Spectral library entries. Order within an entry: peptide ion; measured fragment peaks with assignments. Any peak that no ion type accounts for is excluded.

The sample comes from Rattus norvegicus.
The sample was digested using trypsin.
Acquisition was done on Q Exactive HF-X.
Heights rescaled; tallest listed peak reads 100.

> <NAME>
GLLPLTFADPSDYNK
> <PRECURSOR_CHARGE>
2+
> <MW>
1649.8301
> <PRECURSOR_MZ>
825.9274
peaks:
mz 1367.660 abund 16 [y_12+]
mz 1270.600 abund 8 [y_11+]
mz 1157.510 abund 28 [y_10+]
mz 1056.460 abund 17 [y_9+]
mz 909.390 abund 17 [y_8+]
mz 838.360 abund 16 [y_7+]
mz 723.330 abund 100 [y_6+]
mz 706.310 abund 7 [y_6-NH3+]
mz 705.320 abund 7 [y_6-H2O+]
mz 645.330 abund 14 [int. PLTFAD]
mz 539.240 abund 8 [y_4+]
mz 435.190 abund 12 [int. TFAD]
mz 424.220 abund 15 [y_3+]
mz 312.190 abund 25 [int. PLT]
mz 300.120 abund 10 [int. DPS]
mz 294.180 abund 20 [int. PLT-H2O]
mz 284.200 abund 17 [b_3+]
mz 261.160 abund 12 [y_2+]
mz 215.140 abund 9 [int. LT]
END
Probability correct: 0.90

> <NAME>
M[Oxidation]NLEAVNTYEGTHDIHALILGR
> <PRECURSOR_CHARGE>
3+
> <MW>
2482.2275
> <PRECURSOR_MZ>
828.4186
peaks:
mz 1431.780 abund 25 [y_13+]
mz 1302.730 abund 39 [y_12+]
mz 1144.660 abund 27 [y_10+]
mz 1127.630 abund 87 [y_10-NH3+]
mz 1055.030 abund 27 [y_19++]
mz 1007.590 abund 44 [y_9+]
mz 990.520 abund 45 [y_18++]
mz 955.000 abund 29 [y_17++]
mz 905.470 abund 54 [y_16++]
mz 892.570 abund 36 [y_8+]
mz 797.920 abund 22 [y_14++]
mz 779.490 abund 45 [y_7+]
mz 642.430 abund 29 [y_6+]
mz 571.390 abund 25 [y_5+]
mz 375.170 abund 84 [b_3+]
mz 358.140 abund 25 [b_3-NH3+]
mz 345.220 abund 31 [y_3+]
mz 311.170 abund 23 [b_3-CH4SO+]
mz 262.090 abund 100 [b_2+]
mz 245.060 abund 22 [b_2-NH3+]
END
Probability correct: 0.99

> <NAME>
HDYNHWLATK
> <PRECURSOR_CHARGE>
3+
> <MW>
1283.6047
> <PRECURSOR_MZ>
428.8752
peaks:
mz 667.260 abund 100 [b_5+]
mz 650.230 abund 31 [b_5-NH3+]
mz 639.260 abund 36 [a_5+]
mz 618.360 abund 22 [y_5+]
mz 530.200 abund 87 [b_4+]
mz 502.200 abund 21 [a_4+]
mz 483.710 abund 25 [b_7++]
mz 432.280 abund 33 [y_4+]
mz 427.170 abund 52 [b_6++]
mz 418.660 abund 15 [b_6-NH3++]
mz 416.160 abund 16 [b_3+]
mz 398.140 abund 22 [b_3-H2O+]
mz 334.130 abund 51 [b_5++]
mz 325.620 abund 10 [b_5-NH3++]
mz 319.200 abund 46 [y_3+]
mz 300.170 abund 14 [int. WL]
mz 253.090 abund 69 [b_2+]
mz 248.160 abund 55 [y_2+]
mz 230.150 abund 16 [y_2-H2O+]
END
Probability correct: 0.99

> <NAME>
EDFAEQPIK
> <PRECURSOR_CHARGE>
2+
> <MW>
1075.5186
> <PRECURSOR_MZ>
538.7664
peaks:
mz 832.460 abund 22 [y_7+]
mz 685.390 abund 65 [y_6+]
mz 614.350 abund 40 [y_5+]
mz 596.340 abund 11 [y_5-H2O+]
mz 485.310 abund 12 [y_4+]
mz 468.280 abund 29 [y_4-NH3+]
mz 445.170 abund 15 [b_4-H2O+]
mz 374.130 abund 36 [b_3-H2O+]
mz 357.250 abund 100 [y_3+]
mz 260.200 abund 12 [y_2+]
mz 258.110 abund 14 [int. EQ]
mz 245.080 abund 28 [b_2+]
mz 227.070 abund 25 [b_2-H2O+]
mz 217.080 abund 18 [a_2+]
END
Probability correct: 0.99

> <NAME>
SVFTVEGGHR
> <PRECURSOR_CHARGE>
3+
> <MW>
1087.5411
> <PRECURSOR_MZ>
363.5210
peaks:
mz 755.380 abund 25 [y_7+]
mz 738.360 abund 4 [y_7-NH3+]
mz 654.330 abund 65 [y_6+]
mz 636.310 abund 3 [y_6-H2O+]
mz 555.260 abund 100 [y_5+]
mz 538.240 abund 6 [y_5-NH3+]
mz 537.250 abund 11 [y_5-H2O+]
mz 426.220 abund 64 [y_4+]
mz 409.190 abund 6 [y_4-NH3+]
mz 381.150 abund 4 [int. EGGH]
mz 378.200 abund 3 [y_7++]
mz 369.200 abund 5 [y_3+]
mz 327.670 abund 6 [y_6++]
mz 312.180 abund 4 [y_2+]
mz 295.150 abund 3 [y_2-NH3+]
mz 278.130 abund 3 [y_5++]
mz 269.130 abund 8 [y_5-H2O++]
mz 229.120 abund 5 [int. VE]
END
Probability correct: 0.99